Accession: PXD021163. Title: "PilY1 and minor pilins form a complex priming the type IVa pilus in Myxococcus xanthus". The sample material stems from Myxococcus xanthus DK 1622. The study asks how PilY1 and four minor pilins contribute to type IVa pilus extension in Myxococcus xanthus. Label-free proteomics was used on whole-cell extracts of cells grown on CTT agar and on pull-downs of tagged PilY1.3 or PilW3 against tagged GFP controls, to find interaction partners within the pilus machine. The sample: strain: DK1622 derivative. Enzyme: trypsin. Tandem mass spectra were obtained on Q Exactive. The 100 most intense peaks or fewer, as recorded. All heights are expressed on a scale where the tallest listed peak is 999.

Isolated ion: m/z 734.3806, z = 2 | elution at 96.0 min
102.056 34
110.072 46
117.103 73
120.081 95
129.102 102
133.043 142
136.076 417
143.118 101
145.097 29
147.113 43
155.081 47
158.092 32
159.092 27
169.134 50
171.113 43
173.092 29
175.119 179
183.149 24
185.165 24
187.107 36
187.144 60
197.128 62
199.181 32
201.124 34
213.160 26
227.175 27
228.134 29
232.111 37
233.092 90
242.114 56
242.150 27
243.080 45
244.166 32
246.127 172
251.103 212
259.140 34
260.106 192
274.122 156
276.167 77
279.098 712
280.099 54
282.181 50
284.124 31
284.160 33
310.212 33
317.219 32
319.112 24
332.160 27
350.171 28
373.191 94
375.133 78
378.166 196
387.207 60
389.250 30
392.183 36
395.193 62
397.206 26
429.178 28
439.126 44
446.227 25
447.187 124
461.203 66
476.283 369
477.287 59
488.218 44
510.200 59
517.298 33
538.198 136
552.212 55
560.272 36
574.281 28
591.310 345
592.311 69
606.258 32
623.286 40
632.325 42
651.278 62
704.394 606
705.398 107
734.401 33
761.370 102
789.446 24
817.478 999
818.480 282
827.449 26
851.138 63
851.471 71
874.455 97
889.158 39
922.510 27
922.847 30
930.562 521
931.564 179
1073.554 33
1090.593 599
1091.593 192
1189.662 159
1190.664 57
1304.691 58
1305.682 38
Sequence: YDVC(cam)ILLDSITR 0.99
Modified residues: carbamidomethylation on C4
Molecular formula: C64H106N16O21S
Monoisotopic mass: 1466.7439 Da
Bond coverage: 11 of 11
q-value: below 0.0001
Protein: Transcription termination factor Rho (rho, Q1D0P8)
Observed mass: 1466.747 Da
Peak annotations:
175.119: y1
276.167: y2
389.250: y3
476.283: y4
591.310: y5
704.394: y6
817.478: y7
930.562: y8
1090.593: y9
1189.662: y10
1304.691: y11
279.098: b2
378.166: b3
538.198: b4
651.278: b5
158.092: y1-NH3
259.140: y2-NH3
574.281: y5-NH3
251.103: a2
350.171: a3
510.200: a4
623.286: a5
199.181: internal IL-CO
201.124: internal SI
227.175: internal IL
232.111: internal VC(cam)-CO
246.127: internal C(cam)I-CO
260.106: internal VC(cam)
274.122: internal C(cam)I
373.191: internal VC(cam)I
375.133: internal DVC(cam)
387.207: internal C(cam)IL
488.218: internal DVC(cam)I
133.043: imm. C(cam)
136.076: imm. Y
280.099: b2+i
477.287: y4+i
592.311: y5+i
705.398: y6+i
818.480: y7+i
931.564: y8+i
1091.593: y9+i
1190.664: y10+i